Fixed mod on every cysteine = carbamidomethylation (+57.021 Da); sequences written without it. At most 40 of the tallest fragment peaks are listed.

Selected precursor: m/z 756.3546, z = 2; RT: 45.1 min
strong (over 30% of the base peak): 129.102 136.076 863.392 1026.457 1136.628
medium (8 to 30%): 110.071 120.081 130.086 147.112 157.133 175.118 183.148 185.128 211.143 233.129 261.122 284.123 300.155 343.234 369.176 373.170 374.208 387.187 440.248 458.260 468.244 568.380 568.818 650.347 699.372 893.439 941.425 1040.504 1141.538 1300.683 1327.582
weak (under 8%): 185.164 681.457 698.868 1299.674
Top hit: ALDSVYPCSSAVDK
Match confidence: good, 90%
Other contenders: none
PTMs: only the fixed ones
Elemental formula: C64H102N16O24S
Precursor mass error: -1.8 ppm
Explained intensity: 56%
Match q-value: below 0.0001
Protein: Serine/threonine-protein phosphatase 2A activator (100122668, A0A7M7H7K3)
Protein positions: 71-84
Taxon: Nasonia vitripennis
Order taken from the database: A1-L2, P7-D13
Explained peaks: y1-H2O at 129.102, y1-NH3 at 130.086, immonium Y at 136.076, y1 at 147.112, a2 at 157.133, b2 at 185.128, internal-YP-CO at 233.129, internal-YP at 261.122, b3 at 300.155, b4-H2O at 369.176, internal-SAVD at 373.170, b4 at 387.187, b5-H2O at 468.244, y8 at 863.392, y9 at 1026.457, y12 at 1327.582
Probable co-eluting peptide: IPYPNEDLPKPVK, charge 2, m/z 755.42; its peaks: b2 at 211.143, y3 at 343.234, b3 at 374.208, y5 at 568.380, y10 at 1136.628

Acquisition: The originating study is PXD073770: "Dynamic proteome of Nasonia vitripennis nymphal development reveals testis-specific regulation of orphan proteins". The sample was obtained from Nasonia vitripennis. Proteins were proteolysed with trypsin. The data come from Q Exactive HF.